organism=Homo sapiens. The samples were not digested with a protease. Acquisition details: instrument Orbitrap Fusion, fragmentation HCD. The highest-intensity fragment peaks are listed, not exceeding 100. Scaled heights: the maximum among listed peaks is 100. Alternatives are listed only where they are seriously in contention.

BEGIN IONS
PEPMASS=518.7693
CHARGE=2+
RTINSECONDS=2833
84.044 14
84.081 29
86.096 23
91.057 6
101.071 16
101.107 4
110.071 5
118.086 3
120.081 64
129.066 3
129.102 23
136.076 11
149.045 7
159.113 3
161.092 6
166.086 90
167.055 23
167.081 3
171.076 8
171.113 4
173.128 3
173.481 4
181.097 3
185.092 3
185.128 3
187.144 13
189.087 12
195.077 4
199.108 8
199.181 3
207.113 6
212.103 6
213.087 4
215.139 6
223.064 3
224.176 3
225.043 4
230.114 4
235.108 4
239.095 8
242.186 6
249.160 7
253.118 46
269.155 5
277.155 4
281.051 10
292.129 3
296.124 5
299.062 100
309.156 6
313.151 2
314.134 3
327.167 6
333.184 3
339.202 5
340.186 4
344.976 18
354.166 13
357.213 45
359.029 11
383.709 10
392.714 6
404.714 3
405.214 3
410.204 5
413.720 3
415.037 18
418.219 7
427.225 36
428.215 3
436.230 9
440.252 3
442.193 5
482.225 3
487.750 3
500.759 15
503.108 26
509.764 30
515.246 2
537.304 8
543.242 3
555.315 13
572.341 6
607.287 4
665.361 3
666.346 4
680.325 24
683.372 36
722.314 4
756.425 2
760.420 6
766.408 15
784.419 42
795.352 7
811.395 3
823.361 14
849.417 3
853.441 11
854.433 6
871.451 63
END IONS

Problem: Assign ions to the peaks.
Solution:
ion	m/z
y1 +F	166.086
y2 +S	253.118
y3 +T	354.166
y4 +Q	482.225
y6 +PT	680.325
y7 +D	795.352
b2 +KL	242.186
b3 +D	357.213
b5 +PT	555.315
b6 +Q	683.372
b7 +T	784.419
b7^2	392.714
b8 +S	871.451
b8^2	436.230
y2-18	235.108
b2-18	224.176
b3-18	339.202
b3-17	340.186
b5-18	537.304
b5-18^2	269.155
b6-18	665.361
b6-17	666.346
b6-18^2	333.184
b7-18	766.408
b7-18^2	383.709
b8-18	853.441
b8-17	854.433
b8-18^2	427.225
a1	101.107
a7	756.425
p-18^2	509.764
int(TS-28)	161.092
int(TS-18)	171.076
int(PT-28)	171.113
int(PT-18)	181.097
int(DP-28)	185.092
int(TS)	189.087
int(PT)	199.108
int(TQ-18)	212.103
int(DP)	213.087
int(TQ)	230.114
int(DPT-18)	296.124
int(PTQ-18)	309.156
int(DPT)	314.134
int(PTQ)	327.167
int(PTQT)	428.215
int(DPTQ)	442.193
int(PTQTS)	515.246
imm. Q-17	84.044
imm. K-17	84.081
imm. L/I	86.096
imm. Q	101.071
imm. F	120.081

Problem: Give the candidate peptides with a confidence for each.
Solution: KLDPTQTSF
Conf.: confident
Other possibilities: none

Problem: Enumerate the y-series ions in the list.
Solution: y1, y2, y3, y4, y6 and y7.